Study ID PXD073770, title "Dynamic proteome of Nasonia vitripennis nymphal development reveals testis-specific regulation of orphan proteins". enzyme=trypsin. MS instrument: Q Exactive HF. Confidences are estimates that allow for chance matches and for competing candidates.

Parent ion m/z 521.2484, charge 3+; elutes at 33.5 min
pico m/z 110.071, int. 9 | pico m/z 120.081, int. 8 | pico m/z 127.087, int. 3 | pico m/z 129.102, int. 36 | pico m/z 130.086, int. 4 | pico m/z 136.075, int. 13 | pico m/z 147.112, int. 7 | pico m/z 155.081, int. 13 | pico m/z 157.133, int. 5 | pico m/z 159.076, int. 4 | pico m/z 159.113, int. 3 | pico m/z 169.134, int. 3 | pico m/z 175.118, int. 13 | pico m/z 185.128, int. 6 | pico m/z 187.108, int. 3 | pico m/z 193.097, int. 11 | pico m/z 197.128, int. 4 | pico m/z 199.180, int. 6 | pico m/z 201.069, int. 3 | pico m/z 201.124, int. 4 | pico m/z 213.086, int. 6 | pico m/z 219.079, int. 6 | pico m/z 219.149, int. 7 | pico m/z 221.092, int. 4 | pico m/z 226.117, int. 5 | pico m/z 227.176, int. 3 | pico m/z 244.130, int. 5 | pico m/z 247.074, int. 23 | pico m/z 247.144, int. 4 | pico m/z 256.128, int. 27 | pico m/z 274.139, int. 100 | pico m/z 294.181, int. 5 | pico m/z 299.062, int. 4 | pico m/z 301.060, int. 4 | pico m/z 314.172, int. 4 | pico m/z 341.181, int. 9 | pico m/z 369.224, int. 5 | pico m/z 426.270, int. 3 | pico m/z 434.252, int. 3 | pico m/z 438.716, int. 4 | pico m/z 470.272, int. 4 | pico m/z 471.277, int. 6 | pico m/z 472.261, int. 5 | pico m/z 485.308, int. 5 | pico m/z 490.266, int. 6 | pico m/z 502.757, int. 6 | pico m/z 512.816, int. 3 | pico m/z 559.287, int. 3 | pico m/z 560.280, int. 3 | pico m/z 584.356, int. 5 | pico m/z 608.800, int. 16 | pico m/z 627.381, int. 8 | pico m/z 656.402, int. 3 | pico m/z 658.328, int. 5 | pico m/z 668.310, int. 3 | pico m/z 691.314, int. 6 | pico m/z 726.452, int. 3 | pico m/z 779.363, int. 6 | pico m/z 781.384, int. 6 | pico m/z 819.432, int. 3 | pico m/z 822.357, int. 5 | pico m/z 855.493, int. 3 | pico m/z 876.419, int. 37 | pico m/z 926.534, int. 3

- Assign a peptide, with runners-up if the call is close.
  - MDVPDKPGYSPAER - 0.99

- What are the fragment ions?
  136.075 is imm. Y, 175.118 is y1, 219.079 is a2, 247.074 is b2, 256.128 is int SPA, 341.181 is int PDK, 438.716 is y8(2+), 472.261 is y4, 502.757 is y9(2+), 559.287 is y5, 560.280 is y10(2+), 608.800 is y11(2+), 658.328 is y12(2+), 668.310 is b6-H2O, 779.363 is y7, 876.419 is y8

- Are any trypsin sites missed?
  No site was missed.

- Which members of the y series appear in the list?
  y1, y4, y5, y7, y8, y9, y10, y11 and y12.